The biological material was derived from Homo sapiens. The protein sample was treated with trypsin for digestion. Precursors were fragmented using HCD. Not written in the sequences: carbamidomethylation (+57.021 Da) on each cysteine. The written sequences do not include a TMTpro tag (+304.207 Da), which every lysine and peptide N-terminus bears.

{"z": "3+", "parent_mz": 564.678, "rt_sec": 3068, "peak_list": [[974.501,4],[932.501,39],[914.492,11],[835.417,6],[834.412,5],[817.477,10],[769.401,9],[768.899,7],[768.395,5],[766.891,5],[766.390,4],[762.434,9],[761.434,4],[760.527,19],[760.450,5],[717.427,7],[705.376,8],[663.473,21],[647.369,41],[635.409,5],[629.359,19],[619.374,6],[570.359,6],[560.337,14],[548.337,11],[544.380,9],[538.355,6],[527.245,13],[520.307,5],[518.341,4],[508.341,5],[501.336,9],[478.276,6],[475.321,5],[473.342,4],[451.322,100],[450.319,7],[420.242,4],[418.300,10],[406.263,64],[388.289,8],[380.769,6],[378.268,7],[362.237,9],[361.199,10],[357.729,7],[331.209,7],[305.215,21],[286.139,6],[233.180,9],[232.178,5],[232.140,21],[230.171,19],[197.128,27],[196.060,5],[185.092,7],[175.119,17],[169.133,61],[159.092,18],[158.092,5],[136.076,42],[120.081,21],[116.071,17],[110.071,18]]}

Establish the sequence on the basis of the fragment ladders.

The precursor is at m/z 564.678, its charge is 3+, and its neutral mass is 1691.012 Da.

The y series goes from the C-terminus, and its starting value is water plus a proton (19.018):
y1 451.322: +432.304 = K(+304.21)
y3 663.473: +212.151 = a gap that may be L/I + V (this step gives no order)
y4 760.527: +97.054 = P
Subtracting the last y ion from MH+: 931.49 = a stretch of undetermined residues

b series, reading in from the N-terminus, initial value a proton (1.007):
b1 406.263: +405.256 = T with the terminal +304.21
b3 560.337: +154.074 = a gap that may be G + P (this step gives no order)
b4 647.369: +87.032 = S
b5 760.450: +113.081 = L/I
b6 817.477: +57.027 = G
b7 932.501: +115.024 = D

So far the sequence reads T{154.074}SLGDP{212.151}K, with masses in place of the unread parts. I and L are not distinguished.

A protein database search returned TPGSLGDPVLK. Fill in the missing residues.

Gap 154.074 -> PG (154.074)
Gap 212.151 -> VL (212.152)
Whole peptide: calculated 1691.011 Da, measured 1691.012.

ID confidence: confident, 99%
Fragment matches: y1 (451.322), b1 (406.263), b4 (647.369), b7 (932.501), whole tag (305.215), y3 (663.473), y4 (760.527), b4-H2O (629.359), b3 (560.337), internal-PGSLGD (527.245), b7-H2O (914.492), b6 (817.477), a1 (378.268), internal-LGD (286.139), y4++ (380.769), a4 (619.374), a2 (475.321), b5 (760.450)